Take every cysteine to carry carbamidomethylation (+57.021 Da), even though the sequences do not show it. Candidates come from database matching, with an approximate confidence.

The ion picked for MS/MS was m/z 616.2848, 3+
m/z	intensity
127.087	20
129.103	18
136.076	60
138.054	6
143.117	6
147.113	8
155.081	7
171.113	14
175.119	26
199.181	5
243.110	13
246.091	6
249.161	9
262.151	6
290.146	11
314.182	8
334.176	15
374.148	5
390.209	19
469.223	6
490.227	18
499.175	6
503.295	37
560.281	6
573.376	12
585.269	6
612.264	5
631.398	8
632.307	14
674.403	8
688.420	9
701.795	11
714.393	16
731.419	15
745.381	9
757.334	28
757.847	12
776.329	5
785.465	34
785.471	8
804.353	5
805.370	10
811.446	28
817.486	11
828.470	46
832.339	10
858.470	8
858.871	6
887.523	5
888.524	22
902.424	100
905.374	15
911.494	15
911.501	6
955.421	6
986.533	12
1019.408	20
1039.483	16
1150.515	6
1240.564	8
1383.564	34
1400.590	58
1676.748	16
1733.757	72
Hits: {"IGYLCSNHPISDAEDR": "high"}
Molecular formula: C77H119N23O28S
Precursor mass error: +0.5 ppm
Share of listed intensity explained: 49%
Bonds covered: 11 of 15
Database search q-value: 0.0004
Neutral mass: 1845.833 Da
Stretches of unproven order: S6-N7, I10-D12, A13-E14
Interpreted peaks:
ion	m/z
y1 +R	175.12
y2 +D	290.15
y4 +AE	490.23
y7 +ISD	805.37
y8 +P	902.42
y9 +H	1039.48
y11 +SN	1240.56
y12 +C	1400.59
y13++ +L	757.33
y14 +Y	1676.75
y15 +G	1733.76
b2 +IG	171.11
b3 +Y	334.18
y11-NH3++	612.26
y12-NH3	1383.56
y15-NH3++	858.87
a2	143.12
internal-CSNH	499.18
immonium Y	136.08
y13++ iso1	757.85

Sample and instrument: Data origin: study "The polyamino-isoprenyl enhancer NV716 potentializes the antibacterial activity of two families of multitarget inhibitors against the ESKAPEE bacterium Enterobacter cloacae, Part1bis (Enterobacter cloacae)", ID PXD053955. Taxonomy: Enterobacter cloacae. Experimental condition: strain: ATCC 23355; material: cell lysate; extract: streptavidin enrichment of click-labelled proteins. Digestion enzyme: trypsin. Instrument used: Q Exactive Plus. The peak lists were processed by MaxQuant, which moves fragments of known charge to their 1+ m/z.